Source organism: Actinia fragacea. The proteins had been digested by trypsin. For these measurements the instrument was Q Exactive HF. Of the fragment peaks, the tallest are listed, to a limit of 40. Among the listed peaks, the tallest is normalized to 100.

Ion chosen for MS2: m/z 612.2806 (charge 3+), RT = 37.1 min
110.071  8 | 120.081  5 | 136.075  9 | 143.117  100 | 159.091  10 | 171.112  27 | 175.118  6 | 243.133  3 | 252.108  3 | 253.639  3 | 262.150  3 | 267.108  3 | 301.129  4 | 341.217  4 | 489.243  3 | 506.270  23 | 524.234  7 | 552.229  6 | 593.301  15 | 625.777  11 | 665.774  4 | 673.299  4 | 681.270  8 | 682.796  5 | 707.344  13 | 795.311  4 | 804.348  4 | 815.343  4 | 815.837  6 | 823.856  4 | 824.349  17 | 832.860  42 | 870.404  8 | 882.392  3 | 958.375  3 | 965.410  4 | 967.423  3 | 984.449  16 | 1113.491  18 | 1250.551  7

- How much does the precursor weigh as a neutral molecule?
  It comes to 1833.820 Da, via (m/z − 1.00728) × 3.

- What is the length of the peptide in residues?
  The peptide has 16 residues.

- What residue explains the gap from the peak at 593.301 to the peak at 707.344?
  A gap of 114.043 fits asparagine (N), residue mass 114.043.

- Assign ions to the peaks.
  [(175.118, "y1 +R"), (262.150, "y2 +S"), (506.270, "y4 +PF"), (253.639, "y4++"), (593.301, "y5 +S"), (707.344, "y6 +N"), (870.404, "y7 +Y"), (984.449, "y8 +N"), (1113.491, "y9 +E"), (1250.551, "y10 +H"), (625.777, "y10++"), (682.796, "y11++ +N"), (804.348, "y13++ +GW"), (832.860, "y14++ +G"), (882.392, "y15++ +V"), (171.112, "b2 +AV"), (965.410, "b9"), (489.243, "y4-NH3"), (967.423, "y8-NH3"), (823.856, "y14-H2O++"), (824.349, "y14-NH3++"), (143.117, "a2"), (252.108, "NH internal"), (267.108, "HE internal"), (301.129, "WN internal"), (110.071, "imm(H)"), (120.081, "imm(F)"), (136.075, "imm(Y)"), (159.091, "imm(W)")]

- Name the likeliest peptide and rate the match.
  AVGGWNHENYNSPFSR
Assignment confidence: high
Alternatives: n/a

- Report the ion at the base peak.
  For m/z 143.117, the assignment is a2: the first 2 residues (AV), charge 1+, minus CO.